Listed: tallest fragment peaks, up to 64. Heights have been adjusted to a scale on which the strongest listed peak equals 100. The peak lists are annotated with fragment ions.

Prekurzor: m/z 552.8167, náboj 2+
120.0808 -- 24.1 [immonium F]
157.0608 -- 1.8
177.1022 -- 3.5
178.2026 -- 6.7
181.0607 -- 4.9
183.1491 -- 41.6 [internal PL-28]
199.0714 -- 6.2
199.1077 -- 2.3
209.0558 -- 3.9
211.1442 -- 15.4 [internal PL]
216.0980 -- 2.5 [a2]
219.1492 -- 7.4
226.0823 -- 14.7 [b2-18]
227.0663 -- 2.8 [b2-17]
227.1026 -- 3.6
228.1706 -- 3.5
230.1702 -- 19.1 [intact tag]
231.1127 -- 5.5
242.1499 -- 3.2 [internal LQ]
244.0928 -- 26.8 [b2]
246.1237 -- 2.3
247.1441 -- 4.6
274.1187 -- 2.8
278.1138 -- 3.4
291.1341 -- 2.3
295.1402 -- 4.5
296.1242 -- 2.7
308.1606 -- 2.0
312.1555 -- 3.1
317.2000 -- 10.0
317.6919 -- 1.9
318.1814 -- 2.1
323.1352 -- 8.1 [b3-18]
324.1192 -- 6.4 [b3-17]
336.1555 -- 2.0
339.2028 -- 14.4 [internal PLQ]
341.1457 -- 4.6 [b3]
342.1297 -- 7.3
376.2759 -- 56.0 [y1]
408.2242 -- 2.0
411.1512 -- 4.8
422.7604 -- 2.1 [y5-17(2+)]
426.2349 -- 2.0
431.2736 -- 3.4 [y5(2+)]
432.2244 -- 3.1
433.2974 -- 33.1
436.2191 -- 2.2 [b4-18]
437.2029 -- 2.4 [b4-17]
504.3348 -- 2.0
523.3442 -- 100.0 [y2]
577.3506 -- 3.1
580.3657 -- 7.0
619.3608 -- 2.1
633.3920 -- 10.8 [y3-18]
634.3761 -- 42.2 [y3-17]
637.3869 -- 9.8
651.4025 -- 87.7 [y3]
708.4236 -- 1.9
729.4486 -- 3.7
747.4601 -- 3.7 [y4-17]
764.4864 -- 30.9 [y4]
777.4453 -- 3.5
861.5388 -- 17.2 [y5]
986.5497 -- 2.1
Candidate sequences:
1. ENPLQFK[TMT6plex] - 0.99
Calculated mass: 1103.6178 Da | Explained intensity: 75% | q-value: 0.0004 | From protein: Radixin (Rdx, P26043) | Position in protein: 73-79 | Taxon: Mus musculus | Observed mass: 1103.619 Da

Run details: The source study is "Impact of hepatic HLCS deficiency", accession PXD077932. Biological source: Mus musculus. The sample: run type: fraction series; material: liver; genotype: Hlcs floxed; time: 24 h fasted; tmt mix: eGFP-injected control and iCre-injected Hlcs liver knockout; fraction: 16. Enzyme used for proteolysis: trypsin. Fragmentation: HCD; instrument: Orbitrap Fusion Lumos.